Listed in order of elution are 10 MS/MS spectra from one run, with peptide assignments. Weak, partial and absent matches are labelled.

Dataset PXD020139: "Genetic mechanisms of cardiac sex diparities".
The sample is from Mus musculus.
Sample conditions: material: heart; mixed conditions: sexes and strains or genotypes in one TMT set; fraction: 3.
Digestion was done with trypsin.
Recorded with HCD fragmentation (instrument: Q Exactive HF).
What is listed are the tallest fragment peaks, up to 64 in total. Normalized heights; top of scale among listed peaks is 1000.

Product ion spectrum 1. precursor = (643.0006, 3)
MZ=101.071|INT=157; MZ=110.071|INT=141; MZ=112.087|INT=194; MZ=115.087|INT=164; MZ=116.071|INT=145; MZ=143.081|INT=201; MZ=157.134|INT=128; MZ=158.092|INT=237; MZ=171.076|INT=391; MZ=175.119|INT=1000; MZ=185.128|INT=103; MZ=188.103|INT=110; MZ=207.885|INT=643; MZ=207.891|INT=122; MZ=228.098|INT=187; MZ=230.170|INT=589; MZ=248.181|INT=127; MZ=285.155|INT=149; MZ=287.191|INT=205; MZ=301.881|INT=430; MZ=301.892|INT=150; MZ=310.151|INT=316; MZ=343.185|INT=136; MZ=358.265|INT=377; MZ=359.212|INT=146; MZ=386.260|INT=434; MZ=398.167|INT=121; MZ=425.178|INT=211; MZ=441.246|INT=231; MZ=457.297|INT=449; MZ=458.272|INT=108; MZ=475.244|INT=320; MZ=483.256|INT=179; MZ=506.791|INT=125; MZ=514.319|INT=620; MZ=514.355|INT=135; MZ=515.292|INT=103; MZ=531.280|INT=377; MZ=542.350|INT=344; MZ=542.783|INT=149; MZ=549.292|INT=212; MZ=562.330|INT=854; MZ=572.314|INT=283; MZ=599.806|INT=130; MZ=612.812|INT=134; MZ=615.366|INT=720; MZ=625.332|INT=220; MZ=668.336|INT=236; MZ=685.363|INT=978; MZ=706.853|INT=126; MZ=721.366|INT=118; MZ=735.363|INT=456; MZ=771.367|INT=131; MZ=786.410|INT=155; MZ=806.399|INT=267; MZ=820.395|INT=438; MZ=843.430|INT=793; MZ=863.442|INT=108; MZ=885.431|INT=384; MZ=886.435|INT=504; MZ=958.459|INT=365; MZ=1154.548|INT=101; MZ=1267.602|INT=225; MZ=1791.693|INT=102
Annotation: y1 at 175.12, y4 at 458.27, y5 at 515.29, y6 at 572.31, y7 at 685.36, y7²⁺ at 343.19, y8 at 786.41, y9 at 843.43, y10 at 958.46, y16²⁺ at 771.37, b1 at 287.19, b2 at 386.26, b3 at 457.30, b4 at 514.32, b9²⁺ at 542.78, b13²⁺ at 706.85, b14²⁺ at 735.36, b16²⁺ at 820.40, y1-NH3 at 158.09, y4-NH3 at 441.25, y7-NH3 at 668.34, y12-NH3 at 1154.55, y13-NH3 at 1267.60, b11-H2O²⁺ at 612.81, a2 at 358.27, internal P[Oxidation]G-CO at 143.08, internal P[Oxidation]G at 171.08, internal P[Oxidation]GG at 228.10, internal P[Oxidation]GGP[Oxidation]G at 398.17, imm(R-NH3) at 112.09, cleaved tag at 230.17
Candidate: [TMT6plex]-GVAGEP[Oxidation]GRDGTP[Oxidation]GGP[Oxidation]GIR, probability 0.75

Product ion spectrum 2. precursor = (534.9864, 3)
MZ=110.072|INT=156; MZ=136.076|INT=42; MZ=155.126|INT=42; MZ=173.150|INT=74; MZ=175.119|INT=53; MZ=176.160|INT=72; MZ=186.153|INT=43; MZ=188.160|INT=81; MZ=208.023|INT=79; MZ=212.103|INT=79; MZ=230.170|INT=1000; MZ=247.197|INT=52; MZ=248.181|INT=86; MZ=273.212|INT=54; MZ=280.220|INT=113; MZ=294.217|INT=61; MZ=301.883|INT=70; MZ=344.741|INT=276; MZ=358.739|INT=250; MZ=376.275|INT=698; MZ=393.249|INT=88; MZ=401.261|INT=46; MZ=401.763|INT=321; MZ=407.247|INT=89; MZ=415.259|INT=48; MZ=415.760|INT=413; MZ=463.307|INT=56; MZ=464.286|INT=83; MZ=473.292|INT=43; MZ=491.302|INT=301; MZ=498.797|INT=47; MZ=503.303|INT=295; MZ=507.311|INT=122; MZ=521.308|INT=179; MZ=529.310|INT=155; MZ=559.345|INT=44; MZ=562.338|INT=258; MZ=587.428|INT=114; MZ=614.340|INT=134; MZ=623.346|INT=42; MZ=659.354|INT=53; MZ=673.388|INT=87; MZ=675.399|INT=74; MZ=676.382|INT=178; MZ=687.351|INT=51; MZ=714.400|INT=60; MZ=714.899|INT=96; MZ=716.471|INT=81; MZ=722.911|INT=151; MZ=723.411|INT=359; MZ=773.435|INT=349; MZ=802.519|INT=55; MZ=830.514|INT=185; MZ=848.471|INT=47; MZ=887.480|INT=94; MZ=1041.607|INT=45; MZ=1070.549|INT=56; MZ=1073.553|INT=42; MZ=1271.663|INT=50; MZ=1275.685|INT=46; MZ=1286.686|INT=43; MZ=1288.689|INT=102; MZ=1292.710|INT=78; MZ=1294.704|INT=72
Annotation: y1 at 376.28, y2 at 491.30, y3 at 562.34, y4 at 676.38, y5 at 773.44, y6 at 887.48, b1 at 587.43, b1²⁺ at 294.22, b2 at 716.47, b2²⁺ at 358.74, b3 at 830.51, b3²⁺ at 415.76, b4²⁺ at 464.29, b5 at 1041.61, b5²⁺ at 521.31, b7²⁺ at 614.34, y2-H2O at 473.29, y4-NH3 at 659.35, b3-NH3²⁺ at 407.25, a3 at 802.52, precursor-NH3³⁺ at 529.31, internal NP at 212.10, cleaved tag at 230.17
Candidate: [TMT6plex]-K[TMT6plex]ENPNAN[Deamidated]K[TMT6plex], probability 0.99
Theoretical neutral mass: 1601.9346 Da
Bond coverage: 7 of 7
Source protein: Myosin-6 (Myh6, Q02566)

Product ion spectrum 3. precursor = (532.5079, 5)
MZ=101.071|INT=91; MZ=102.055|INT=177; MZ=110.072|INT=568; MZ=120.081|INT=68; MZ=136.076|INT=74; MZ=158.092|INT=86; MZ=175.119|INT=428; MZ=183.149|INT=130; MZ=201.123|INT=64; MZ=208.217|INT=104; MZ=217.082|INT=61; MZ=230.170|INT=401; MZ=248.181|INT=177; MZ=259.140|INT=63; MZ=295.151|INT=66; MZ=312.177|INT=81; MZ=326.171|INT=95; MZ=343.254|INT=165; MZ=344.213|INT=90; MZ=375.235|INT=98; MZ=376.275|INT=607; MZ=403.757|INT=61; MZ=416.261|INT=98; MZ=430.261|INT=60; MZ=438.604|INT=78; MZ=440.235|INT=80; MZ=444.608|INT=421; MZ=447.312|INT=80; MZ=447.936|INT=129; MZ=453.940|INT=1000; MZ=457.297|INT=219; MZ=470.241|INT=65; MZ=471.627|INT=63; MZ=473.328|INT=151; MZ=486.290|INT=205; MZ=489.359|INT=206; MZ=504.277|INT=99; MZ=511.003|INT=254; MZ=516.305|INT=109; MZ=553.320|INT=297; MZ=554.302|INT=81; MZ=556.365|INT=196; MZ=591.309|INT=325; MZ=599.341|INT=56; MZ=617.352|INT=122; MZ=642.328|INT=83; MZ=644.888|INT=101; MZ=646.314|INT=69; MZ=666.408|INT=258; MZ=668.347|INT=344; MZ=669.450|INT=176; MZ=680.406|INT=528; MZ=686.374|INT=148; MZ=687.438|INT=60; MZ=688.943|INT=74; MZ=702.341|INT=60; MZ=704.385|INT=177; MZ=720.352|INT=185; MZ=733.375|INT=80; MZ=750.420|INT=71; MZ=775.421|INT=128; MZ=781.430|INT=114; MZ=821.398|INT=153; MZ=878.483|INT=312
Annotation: y1 at 175.12, y2 at 312.18, y3 at 440.24, y4 at 553.32, y5 at 668.35, y6 at 781.43, y7 at 878.48, b1 at 344.21, b2 at 457.30, b3 at 556.37, b4 at 669.45, b5²⁺ at 403.76, b10²⁺ at 644.89, b10³⁺ at 430.26, b11²⁺ at 680.41, b11³⁺ at 453.94, b12³⁺ at 486.29, y1-NH3 at 158.09, y2-NH3 at 295.15, internal PLD at 326.17, imm(Q) at 101.07, imm(H) at 110.07, cleaved tag at 230.17
Candidate: [TMT6plex]-NLVLHTARPGAPPPQPLDLQHR picked at isotope +2, probability 0.99
Theoretical neutral mass: 2655.4924 Da
Bond coverage: 15 of 21
Source protein: Basement membrane-specific heparan sulfate proteoglycan core protein (Hspg2, Q05793)

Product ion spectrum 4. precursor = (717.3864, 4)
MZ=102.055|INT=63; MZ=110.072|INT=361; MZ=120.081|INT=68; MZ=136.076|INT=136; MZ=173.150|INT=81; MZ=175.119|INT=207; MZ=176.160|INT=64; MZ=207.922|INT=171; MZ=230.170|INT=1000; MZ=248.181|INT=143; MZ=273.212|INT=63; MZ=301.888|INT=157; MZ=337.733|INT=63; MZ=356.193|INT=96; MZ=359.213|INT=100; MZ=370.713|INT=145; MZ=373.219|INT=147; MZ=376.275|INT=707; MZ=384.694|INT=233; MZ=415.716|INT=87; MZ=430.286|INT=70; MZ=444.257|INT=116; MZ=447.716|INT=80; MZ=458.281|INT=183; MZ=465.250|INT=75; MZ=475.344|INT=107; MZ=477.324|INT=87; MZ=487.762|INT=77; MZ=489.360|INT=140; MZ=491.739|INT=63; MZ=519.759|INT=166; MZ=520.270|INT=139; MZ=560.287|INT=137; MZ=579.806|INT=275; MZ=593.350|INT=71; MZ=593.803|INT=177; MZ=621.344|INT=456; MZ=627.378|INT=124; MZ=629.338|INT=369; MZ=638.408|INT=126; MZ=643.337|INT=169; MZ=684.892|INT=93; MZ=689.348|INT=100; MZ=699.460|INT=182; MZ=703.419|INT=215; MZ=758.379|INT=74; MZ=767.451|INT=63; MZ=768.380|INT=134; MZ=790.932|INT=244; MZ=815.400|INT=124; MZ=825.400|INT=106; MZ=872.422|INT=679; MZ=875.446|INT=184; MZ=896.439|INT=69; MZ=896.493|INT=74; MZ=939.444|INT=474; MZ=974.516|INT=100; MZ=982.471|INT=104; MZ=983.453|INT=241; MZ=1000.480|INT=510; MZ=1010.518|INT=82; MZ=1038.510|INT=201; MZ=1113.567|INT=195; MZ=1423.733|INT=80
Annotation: y1 at 175.12, y3 at 373.22, y4 at 444.26, y6 at 629.34, y7 at 758.38, y8 at 815.40, y9 at 872.42, y10 at 1000.48, y11 at 1113.57, b1 at 359.21, y3-NH3 at 356.19, y10-H2O at 982.47, y10-NH3 at 983.45, y10-H2O²⁺ at 491.74, imm(E) at 102.06, imm(Y) at 136.08, cleaved tag at 230.17
Candidate: [TMT6plex]-EEVK[TMT6plex]EVYM[Oxidation]GNVIQGGEGQAPTR picked at isotope +1, probability 0.85; else [TMT6plex]-EEVK[TMT6plex]EVYM[Oxidation]GN[Deamidated]VIQGGEGQAPTR, probability 0.05
The extra dalton could be deamidation or an isotope peak.
Theoretical neutral mass: 2864.4744 Da
Bond coverage: 10 of 21
Source protein: Acetyl-CoA acetyltransferase, mitochondrial (Acat1, Q8QZT1)

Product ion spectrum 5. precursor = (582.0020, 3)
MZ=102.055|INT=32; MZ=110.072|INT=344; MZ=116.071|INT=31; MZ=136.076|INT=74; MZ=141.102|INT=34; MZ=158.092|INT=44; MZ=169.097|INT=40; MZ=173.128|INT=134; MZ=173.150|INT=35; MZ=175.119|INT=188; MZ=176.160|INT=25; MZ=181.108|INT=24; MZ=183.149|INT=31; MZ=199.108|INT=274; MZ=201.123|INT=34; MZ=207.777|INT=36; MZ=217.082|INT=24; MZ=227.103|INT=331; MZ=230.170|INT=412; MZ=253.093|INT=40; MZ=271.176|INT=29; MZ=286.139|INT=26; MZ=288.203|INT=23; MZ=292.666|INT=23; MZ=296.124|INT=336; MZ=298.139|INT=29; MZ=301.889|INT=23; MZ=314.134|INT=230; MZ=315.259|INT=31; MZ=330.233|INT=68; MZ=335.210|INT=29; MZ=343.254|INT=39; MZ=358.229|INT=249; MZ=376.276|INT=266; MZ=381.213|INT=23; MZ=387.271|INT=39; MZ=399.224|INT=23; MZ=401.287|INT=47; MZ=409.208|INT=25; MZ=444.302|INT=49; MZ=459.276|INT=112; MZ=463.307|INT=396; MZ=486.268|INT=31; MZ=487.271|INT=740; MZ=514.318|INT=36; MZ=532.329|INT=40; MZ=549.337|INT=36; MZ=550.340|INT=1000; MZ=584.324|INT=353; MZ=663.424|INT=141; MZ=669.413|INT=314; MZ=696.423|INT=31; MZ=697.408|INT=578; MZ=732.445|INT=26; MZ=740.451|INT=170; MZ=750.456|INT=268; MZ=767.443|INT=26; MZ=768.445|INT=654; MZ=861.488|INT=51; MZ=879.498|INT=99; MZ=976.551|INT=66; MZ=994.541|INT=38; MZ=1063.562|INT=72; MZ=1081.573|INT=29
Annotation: y1 at 376.28, y2 at 463.31, y3 at 550.34, y4 at 663.42, y5 at 750.46, y6 at 879.50, y7 at 976.55, b1 at 358.23, b2 at 487.27, b3 at 584.32, b4 at 697.41, b5 at 768.45, b7 at 994.54, b8 at 1081.57, y3-H2O at 532.33, y5-H2O at 732.45, y6-H2O at 861.49, b8-H2O at 1063.56, a1 at 330.23, a2 at 459.28, a4 at 669.41, a5 at 740.45, internal AP-CO at 141.10, internal AP at 169.10, internal SI-CO at 173.13, internal EP-CO at 199.11, internal SI at 201.12, internal ES at 217.08, internal EP at 227.10, internal PES-H2O at 296.12, internal APE at 298.14, internal PES at 314.13, imm(E) at 102.06, cleaved tag at 230.17
Candidate: [TMT6plex]-QEPIAPESISSK[TMT6plex], probability 0.99
Theoretical neutral mass: 1742.9820 Da
Bond coverage: 11 of 11
Source protein: Titin (Ttn, A2ASS6)

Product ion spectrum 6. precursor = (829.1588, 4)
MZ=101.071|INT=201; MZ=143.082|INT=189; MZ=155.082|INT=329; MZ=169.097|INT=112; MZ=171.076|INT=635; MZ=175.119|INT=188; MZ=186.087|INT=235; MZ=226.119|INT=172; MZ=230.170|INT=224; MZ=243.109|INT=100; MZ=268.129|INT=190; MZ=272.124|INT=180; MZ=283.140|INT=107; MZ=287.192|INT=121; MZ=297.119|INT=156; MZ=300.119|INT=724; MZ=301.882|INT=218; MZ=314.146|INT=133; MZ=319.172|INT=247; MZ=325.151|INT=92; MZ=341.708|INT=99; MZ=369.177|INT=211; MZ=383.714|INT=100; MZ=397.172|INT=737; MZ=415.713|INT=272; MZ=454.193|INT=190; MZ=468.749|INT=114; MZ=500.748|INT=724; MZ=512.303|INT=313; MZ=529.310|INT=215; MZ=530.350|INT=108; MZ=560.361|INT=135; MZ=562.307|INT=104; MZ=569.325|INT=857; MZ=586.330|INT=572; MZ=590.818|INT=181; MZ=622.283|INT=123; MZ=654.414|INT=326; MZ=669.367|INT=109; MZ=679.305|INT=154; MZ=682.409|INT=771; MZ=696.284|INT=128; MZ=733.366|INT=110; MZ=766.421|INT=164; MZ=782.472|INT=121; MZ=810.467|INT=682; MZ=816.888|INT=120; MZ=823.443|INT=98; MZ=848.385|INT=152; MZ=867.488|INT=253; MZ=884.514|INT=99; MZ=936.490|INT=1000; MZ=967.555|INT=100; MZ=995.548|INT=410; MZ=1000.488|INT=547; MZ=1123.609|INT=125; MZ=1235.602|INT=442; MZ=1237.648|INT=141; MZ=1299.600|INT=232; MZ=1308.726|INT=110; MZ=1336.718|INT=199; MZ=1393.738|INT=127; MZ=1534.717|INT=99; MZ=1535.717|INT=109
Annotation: y1 at 175.12, y3 at 319.17, y5 at 529.31, y6 at 586.33, y7 at 733.37, y8²⁺ at 415.71, y10 at 1000.49, y10²⁺ at 500.75, y13 at 1299.60, y17²⁺ at 848.39, b1 at 287.19, b3 at 512.30, b4 at 569.33, b5 at 682.41, b6 at 810.47, b7 at 867.49, b8 at 995.55, b9 at 1123.61, b11 at 1237.65, b12 at 1336.72, b13 at 1393.74, y7-CH4SO at 669.37, y8-CH4SO at 766.42, y8-CH4SO²⁺ at 383.71, y9-CH4SO at 823.44, y10-CH4SO at 936.49, y10-CH4SO²⁺ at 468.75, y13-CH4SO at 1235.60, y16-CH4SO at 1534.72, a5 at 654.41, a6 at 782.47, a8 at 967.56, a12 at 1308.73, internal P[Oxidation]G-CO at 143.08, internal GP at 155.08, internal PA at 169.10, internal P[Oxidation]G at 171.08, internal QG at 186.09, internal PQ at 226.12, internal QGG at 243.11, internal GPP[Oxidation] at 268.13, internal PQG at 283.14, internal P[Oxidation]GE at 300.12, internal QGQ at 314.15, internal GPP[Oxidation]G at 325.15, internal PP[Oxidation]GE at 397.17, imm(Q) at 101.07, cleaved tag at 230.17, y16-CH4SO M+1 at 1535.72
Candidate: [TMT6plex]-GPQGLQGQQGGVGPAGPP[Oxidation]GEP[Oxidation]GEP[Oxidation]GPM[Oxidation]GPIGSR, probability 0.60

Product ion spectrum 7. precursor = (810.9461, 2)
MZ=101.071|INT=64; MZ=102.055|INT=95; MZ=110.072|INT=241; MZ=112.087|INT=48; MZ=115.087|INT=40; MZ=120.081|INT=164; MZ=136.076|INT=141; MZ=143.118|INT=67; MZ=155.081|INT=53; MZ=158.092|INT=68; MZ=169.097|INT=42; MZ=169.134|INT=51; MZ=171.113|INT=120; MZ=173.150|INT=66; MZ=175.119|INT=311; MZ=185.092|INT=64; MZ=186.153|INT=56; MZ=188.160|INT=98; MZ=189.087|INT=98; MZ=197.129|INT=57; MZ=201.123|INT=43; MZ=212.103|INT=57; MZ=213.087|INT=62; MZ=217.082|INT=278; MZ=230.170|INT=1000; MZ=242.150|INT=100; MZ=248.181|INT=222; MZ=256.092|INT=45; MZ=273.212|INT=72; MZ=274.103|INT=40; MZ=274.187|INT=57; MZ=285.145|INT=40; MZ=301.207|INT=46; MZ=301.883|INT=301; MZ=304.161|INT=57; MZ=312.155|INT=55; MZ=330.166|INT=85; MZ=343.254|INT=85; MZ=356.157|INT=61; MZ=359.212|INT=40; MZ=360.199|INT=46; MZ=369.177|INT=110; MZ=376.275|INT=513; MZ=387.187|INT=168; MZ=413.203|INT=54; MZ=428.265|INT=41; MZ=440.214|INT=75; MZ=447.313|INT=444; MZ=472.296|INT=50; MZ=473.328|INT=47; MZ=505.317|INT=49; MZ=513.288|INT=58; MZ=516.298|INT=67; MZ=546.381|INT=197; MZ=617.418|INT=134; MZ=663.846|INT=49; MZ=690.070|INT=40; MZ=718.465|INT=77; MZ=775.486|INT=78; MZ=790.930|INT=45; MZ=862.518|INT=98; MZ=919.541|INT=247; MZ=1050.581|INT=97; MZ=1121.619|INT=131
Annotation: y1 at 376.28, y2 at 447.31, y3 at 546.38, y4 at 617.42, y5 at 718.47, y6 at 775.49, y7 at 862.52, y8 at 919.54, y9 at 1050.58, y10 at 1121.62, b2 at 217.08, b3 at 330.17, b4 at 387.19, b3-H2O at 312.16, b4-H2O at 369.18, a2 at 189.09, internal GIA at 242.15, imm(E) at 102.06, cleaved tag at 230.17
Candidate: SEIGIAMGSGTAVAK[TMT6plex], probability 0.99
Theoretical neutral mass: 1619.8755 Da
Bond coverage: 13 of 14
Source protein: Sarcoplasmic/endoplasmic reticulum calcium ATPase 2 (Atp2a2, O55143)

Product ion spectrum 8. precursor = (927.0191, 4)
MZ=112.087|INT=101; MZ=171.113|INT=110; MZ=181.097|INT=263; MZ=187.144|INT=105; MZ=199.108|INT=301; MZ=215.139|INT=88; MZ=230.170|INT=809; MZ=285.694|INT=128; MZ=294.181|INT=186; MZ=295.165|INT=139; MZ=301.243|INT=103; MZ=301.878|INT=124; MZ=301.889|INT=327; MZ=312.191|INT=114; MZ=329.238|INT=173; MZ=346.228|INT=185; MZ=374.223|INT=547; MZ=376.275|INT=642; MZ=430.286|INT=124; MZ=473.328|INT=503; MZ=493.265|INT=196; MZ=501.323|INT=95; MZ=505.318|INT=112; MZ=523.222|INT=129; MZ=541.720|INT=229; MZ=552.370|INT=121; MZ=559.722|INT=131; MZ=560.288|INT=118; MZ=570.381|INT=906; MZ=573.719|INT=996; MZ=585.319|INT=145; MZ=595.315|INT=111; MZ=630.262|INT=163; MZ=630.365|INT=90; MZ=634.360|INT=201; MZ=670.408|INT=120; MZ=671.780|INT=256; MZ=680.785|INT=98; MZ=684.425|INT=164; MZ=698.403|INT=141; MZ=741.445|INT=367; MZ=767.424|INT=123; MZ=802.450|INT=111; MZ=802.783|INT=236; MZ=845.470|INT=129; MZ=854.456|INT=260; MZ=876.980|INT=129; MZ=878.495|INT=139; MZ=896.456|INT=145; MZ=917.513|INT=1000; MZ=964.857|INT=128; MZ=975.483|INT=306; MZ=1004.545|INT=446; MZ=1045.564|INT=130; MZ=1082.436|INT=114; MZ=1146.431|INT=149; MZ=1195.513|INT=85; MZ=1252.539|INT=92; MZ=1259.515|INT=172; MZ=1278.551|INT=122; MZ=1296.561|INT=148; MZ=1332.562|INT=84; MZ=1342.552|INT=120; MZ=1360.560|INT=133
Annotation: y1 at 376.28, y2 at 473.33, y3 at 570.38, y3²⁺ at 285.69, y4 at 684.43, b1 at 329.24, b2 at 430.29, b3 at 501.32, b4 at 630.37, b7 at 975.48, b16³⁺ at 802.45, y3-H2O at 552.37, a1 at 301.24, cleaved tag at 230.17, b16³⁺ M+1 at 802.78
Candidate: [TMT6plex]-VTAETEN[Deamidated]GK[TMT6plex]TVTIK[TMT6plex]EDQVMQQNPPK[TMT6plex] picked at isotope +2, probability 0.85
Theoretical neutral mass: 3702.0321 Da
Bond coverage: 10 of 24
Source protein: Myosin-6 (Myh6, Q02566)

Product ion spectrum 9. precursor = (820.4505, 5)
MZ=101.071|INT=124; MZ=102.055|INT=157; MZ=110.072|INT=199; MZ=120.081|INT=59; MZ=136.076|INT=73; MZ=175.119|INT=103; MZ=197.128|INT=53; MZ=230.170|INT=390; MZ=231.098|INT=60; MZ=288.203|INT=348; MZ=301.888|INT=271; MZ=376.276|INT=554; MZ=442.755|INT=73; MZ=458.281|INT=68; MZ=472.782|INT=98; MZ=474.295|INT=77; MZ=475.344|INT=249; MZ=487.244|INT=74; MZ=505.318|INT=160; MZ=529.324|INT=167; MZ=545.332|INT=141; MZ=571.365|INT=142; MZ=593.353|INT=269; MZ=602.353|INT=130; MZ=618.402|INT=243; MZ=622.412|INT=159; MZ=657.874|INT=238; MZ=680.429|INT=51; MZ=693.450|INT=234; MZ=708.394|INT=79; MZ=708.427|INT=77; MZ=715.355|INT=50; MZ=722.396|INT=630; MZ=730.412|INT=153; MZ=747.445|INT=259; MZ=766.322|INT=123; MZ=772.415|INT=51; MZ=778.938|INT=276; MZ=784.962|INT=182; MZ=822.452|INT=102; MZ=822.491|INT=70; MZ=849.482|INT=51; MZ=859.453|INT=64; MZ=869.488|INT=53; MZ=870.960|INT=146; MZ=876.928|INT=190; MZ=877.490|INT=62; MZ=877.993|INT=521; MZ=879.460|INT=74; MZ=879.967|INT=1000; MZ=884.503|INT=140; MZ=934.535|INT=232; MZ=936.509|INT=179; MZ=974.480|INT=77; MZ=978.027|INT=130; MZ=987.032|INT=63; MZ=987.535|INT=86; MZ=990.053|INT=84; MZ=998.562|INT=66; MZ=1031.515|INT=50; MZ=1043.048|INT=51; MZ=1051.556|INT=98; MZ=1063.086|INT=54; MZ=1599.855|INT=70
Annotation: y1 at 376.28, y2 at 505.32, y3 at 618.40, y4 at 747.45, y5 at 884.50, y5²⁺ at 442.76, y10²⁺ at 784.96, y11²⁺ at 849.48, y12²⁺ at 877.99, y13²⁺ at 934.54, y14²⁺ at 998.56, y15²⁺ at 1063.09, b4²⁺ at 472.78, b5²⁺ at 529.32, b6²⁺ at 593.35, b7²⁺ at 657.87, b8²⁺ at 722.40, b9²⁺ at 778.94, b10²⁺ at 822.45, b11²⁺ at 879.97, b12²⁺ at 936.51, b13²⁺ at 987.03, b14²⁺ at 1051.56, y4-NH3 at 730.41, y12-NH3²⁺ at 869.49, y14-NH3²⁺ at 990.05, b11-H2O²⁺ at 870.96, b13-H2O²⁺ at 978.03, b14-NH3²⁺ at 1043.05, internal TE at 231.10, imm(Q) at 101.07, imm(E) at 102.06, imm(H) at 110.07, cleaved tag at 230.17, b13²⁺ M+1 at 987.54
Candidate: [TMT6plex]-ENK[TMT6plex]NLQEEISDLTEQLGEGGK[TMT6plex]NVHELEK[TMT6plex] picked at isotope +1, probability 0.99
Theoretical neutral mass: 4096.2100 Da
Bond coverage: 20 of 27
Source protein: Myosin-6 (Myh6, Q02566)

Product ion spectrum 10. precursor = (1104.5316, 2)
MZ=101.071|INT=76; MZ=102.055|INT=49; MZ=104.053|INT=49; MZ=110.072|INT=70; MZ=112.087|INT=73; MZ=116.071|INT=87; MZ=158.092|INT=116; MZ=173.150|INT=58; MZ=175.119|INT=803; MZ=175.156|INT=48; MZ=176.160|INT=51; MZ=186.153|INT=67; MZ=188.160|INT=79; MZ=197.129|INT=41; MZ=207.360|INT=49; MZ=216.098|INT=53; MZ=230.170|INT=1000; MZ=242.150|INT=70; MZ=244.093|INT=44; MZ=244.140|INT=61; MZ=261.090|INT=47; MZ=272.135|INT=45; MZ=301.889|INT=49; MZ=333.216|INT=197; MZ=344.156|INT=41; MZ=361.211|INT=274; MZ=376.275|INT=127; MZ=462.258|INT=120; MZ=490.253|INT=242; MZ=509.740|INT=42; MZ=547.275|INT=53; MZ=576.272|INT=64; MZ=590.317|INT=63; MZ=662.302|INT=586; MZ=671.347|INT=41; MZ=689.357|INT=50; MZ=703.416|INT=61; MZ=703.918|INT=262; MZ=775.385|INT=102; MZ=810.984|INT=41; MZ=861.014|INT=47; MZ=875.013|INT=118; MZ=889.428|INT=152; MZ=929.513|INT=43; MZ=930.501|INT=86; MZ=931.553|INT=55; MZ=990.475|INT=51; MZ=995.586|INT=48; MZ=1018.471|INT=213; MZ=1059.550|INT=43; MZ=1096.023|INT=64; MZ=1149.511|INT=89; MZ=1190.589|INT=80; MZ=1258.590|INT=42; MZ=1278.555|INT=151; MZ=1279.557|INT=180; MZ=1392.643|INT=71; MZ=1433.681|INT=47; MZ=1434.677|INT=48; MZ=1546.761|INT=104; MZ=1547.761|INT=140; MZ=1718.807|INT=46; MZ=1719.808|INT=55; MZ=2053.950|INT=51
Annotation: y1 at 175.12, y5 at 576.27, y6 at 689.36, y8 at 930.50, y9 at 1059.55, y10 at 1190.59, y12 at 1433.68, y13 at 1546.76, y15 at 1718.81, b1 at 361.21, b2 at 490.25, b3 at 547.28, b4 at 662.30, b5 at 775.39, b6 at 889.43, b7 at 1018.47, b8 at 1149.51, b9 at 1278.56, b13 at 1719.81, y1-NH3 at 158.09, y2-H2O at 272.14, y3-NH3 at 344.16, y6-H2O at 671.35, a1 at 333.22, a2 at 462.26, a7 at 990.48, precursor-NH3²⁺ at 1096.02, internal SQ at 216.10, internal IQ at 242.15, internal NE at 244.09, internal EM at 261.09, imm(Q) at 101.07, imm(E) at 102.06, imm(M) at 104.05, imm(R-NH3) at 112.09, cleaved tag at 230.17, b9 M+1 at 1279.56, y12 M+1 at 1434.68, y13 M+1 at 1547.76
Candidate: [TMT6plex]-MEGDLNEMEIQLSQAN[Deamidated]R, probability 0.95
Theoretical neutral mass: 2207.0401 Da
Bond coverage: 13 of 16